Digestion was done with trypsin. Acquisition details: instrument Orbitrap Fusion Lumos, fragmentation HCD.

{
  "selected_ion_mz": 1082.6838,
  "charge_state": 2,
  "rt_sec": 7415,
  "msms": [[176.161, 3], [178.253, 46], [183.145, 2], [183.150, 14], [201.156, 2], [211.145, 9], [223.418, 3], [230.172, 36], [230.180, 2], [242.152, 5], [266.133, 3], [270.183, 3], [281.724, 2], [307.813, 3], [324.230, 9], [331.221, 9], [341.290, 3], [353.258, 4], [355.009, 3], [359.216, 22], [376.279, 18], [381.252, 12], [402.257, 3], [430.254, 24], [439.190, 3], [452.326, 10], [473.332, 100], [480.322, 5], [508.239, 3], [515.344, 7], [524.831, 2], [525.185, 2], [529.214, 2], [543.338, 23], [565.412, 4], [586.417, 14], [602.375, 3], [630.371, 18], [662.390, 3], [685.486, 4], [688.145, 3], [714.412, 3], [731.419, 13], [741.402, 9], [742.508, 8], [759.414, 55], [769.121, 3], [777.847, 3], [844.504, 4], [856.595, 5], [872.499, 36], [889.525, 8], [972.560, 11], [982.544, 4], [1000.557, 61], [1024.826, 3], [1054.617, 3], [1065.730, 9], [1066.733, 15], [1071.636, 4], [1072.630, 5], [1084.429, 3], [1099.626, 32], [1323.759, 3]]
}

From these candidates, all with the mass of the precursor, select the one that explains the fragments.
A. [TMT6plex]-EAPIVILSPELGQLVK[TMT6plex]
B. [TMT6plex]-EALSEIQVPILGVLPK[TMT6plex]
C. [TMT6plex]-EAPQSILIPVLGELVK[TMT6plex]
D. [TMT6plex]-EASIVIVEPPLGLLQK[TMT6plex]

Option B, [TMT6plex]-EALSEIQVPILGVLPK[TMT6plex]. Matched b and y ions by option: 3 for A, 14 for B, 3 for C and 4 for D.

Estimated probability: 99%
Assigned peaks: 376.279 y1+ | 473.332 y2+ | 586.417 y3+ | 685.486 y4+ | 742.508 y5+ | 1065.730 y8+ | 359.216 b1+ | 430.254 b2+ | 543.338 b3+ | 630.371 b4+ | 759.414 b5+ | 872.499 b6+ | 1000.557 b7+ | 1099.626 b8+ | 741.402 b5-H2O+ | 982.544 b7-H2O+ | 331.221 a1+ | 402.257 a2+ | 515.344 a3+ | 602.375 a4+ | 731.419 a5+ | 844.504 a6+ | 972.560 a7+ | 1071.636 a8+ | 183.150 internal PI-CO | 211.145 internal PI | 242.152 internal IQ | 270.183 internal LGV | 324.230 internal PIL | 381.252 internal PILG | 480.322 internal PILGV | 230.172 cleaved tag